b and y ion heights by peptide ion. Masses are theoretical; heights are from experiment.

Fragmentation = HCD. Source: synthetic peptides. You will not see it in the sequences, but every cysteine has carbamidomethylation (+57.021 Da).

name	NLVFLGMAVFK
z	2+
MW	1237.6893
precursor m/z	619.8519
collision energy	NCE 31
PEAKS
147.113; 41 y1 | 228.134; 574 b2 | 294.181; 139 y2 | 327.203; 544 b3 |
393.250; 73 y3 | 464.287; 85 y4 | 474.271; 62 b4 | 587.355; 12 b5 |
595.327; 32 y5 | 652.349; 379 y6 | 765.433; 316 y7 | 912.501; 1000 y8 |
1011.570; 688 y9

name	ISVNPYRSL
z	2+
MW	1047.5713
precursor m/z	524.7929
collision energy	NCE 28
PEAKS
132.102; 126 y1 | 201.123; 246 b2 | 219.134; 26 y2 | 318.179; 114 y5²⁺ |
375.201; 39 y6²⁺ | 414.235; 60 b4 | 424.735; 18 y7²⁺ | 538.298; 46 y4 |
635.351; 1000 y5 | 749.394; 626 y6 | 848.462; 312 y7 | 917.484; 45 b8 |
935.495; 327 y8

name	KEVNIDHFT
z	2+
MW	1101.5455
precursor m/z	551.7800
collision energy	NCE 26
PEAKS
120.066; 27 y1 | 258.145; 51 b2 | 267.134; 312 y2 | 350.187; 4 b6²⁺ |
357.213; 88 b3 | 404.193; 130 y3 | 418.717; 1000 b7²⁺ | 423.211; 5 y7²⁺ |
471.256; 16 b4 | 492.251; 840 b8²⁺ | 519.220; 136 y4 | 584.340; 70 b5 |
632.304; 52 y5 | 699.367; 186 b6 | 746.347; 115 y6 | 836.426; 466 b7 |
845.415; 216 y7 | 974.458; 196 y8 | 983.495; 6 b8

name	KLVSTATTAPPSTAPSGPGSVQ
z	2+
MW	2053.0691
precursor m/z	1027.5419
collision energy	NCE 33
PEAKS
147.076; 231 y1 | 242.186; 18 b2 | 246.145; 195 y2 | 333.177; 21 y3 |
341.255; 103 b3 | 390.198; 12 y4 | 428.287; 33 b4 | 487.251; 573 y5 |
529.334; 56 b5 | 544.273; 416 y6 | 600.372; 124 b6 | 631.305; 68 y7 |
701.419; 95 b7 | 728.357; 1000 y8 | 799.394; 155 y9 | 802.467; 131 b8 |
873.504; 693 b9 | 900.442; 24 y10 | 970.557; 38 b10 | 987.474; 14 y11 |
1084.527; 42 y12 | 1154.642; 28 b12 | 1181.580; 532 y13 | 1252.617; 24 y14 |
1255.689; 36 b13 | 1326.726; 124 b14